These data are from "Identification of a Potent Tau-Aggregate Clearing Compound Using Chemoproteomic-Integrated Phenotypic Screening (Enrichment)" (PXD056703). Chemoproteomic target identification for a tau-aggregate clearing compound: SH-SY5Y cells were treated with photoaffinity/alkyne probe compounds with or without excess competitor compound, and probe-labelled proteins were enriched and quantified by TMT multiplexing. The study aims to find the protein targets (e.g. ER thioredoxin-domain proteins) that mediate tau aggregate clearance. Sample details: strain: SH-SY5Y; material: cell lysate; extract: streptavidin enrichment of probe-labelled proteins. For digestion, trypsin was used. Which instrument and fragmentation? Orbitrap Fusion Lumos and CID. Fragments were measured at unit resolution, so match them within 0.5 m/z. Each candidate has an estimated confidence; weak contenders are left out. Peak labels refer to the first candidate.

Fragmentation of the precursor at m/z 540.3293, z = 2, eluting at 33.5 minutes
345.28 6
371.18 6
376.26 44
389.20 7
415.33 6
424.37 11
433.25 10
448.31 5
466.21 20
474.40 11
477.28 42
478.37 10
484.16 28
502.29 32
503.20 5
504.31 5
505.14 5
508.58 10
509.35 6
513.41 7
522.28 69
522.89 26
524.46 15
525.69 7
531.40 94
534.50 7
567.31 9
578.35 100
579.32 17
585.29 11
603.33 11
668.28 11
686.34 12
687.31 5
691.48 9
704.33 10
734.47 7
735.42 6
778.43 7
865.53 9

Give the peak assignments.
y1+ (376.26); y2+ (477.28); y3+ (578.35); y4+ (691.48); y5+ (778.43); y6+ (865.53); y6++ (433.25); b4+ (389.20); b5+ (502.29); b6+ (603.33); b7+ (704.33); y6-H2O++ (424.37); b4-H2O+ (371.18); b6-H2O+ (585.29); b7-H2O+ (686.34); prec-H2O++ (531.40); y2+ iso1 (478.37); b5+ iso1 (503.20); y3+ iso1 (579.32); b7-H2O+ iso1 (687.31)

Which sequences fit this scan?
LTSSLTTK(tmt) (99%)

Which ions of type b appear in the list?
b4, b5, b6 and b7.